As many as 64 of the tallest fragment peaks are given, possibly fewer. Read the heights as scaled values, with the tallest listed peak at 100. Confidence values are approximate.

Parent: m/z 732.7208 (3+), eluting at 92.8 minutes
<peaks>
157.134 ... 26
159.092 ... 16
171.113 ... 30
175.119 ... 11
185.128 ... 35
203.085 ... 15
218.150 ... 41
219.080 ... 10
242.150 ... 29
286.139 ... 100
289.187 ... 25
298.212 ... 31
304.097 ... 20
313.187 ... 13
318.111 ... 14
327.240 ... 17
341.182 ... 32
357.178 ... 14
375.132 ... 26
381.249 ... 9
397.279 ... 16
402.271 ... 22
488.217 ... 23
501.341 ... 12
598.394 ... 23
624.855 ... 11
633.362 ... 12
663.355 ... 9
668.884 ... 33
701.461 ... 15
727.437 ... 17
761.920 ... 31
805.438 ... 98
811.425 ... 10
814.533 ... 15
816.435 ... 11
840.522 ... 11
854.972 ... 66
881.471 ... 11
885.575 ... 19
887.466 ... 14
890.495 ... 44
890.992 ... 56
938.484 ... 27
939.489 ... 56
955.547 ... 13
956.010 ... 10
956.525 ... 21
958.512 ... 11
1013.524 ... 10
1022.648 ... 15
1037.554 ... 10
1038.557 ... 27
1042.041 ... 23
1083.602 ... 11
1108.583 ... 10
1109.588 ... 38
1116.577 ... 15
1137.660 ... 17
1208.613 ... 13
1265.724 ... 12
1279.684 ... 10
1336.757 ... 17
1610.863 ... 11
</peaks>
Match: LGDMAVSWAQDHALTVVLAAK, probability 99%
Theoretical neutral mass: 2195.1409 Da
Explained intensity: 61%
Backbone bonds with an ion: 17 of 20
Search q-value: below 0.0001
From protein: Phosphoribosylamine--glycine ligase (purD, A1B9A1)
Residues: 315-335
Organism: Paracoccus denitrificans
Residues the ladder does not order: D11-H12, T15-V16, A20-K21
Fragment assignments:
y2	218.15
y3	289.19
y4	402.27
y5	501.34
y7	701.46
y8	814.53
y9	885.58
y11	1137.66
y12	1265.72
y12^2+	633.36
y13	1336.76
y13^2+	668.88
y14^2+	761.92
y15^2+	805.44
y16^2+	854.97
y17^2+	890.50
y18^2+	956.01
y19^2+	1013.52
y20^2+	1042.04
b2	171.11
b3	286.14
b5	488.22
y12-NH3^2+	624.86
int. AL-CO	157.13
int. AL	185.13
int. MA	203.09
int. GDM	304.10
int. DMA	318.11
int. GDMA	375.13
imm(W)	159.09
y17^2+ M+1	890.99

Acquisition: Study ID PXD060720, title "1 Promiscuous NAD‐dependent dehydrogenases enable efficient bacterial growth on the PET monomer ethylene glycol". The sample was sourced from Paracoccus denitrificans SD1. Experimental condition: material: cells. The digest was prepared with trypsin. The peptide ions were fragmented by HCD; the mass spectrometer was Orbitrap Exploris 480.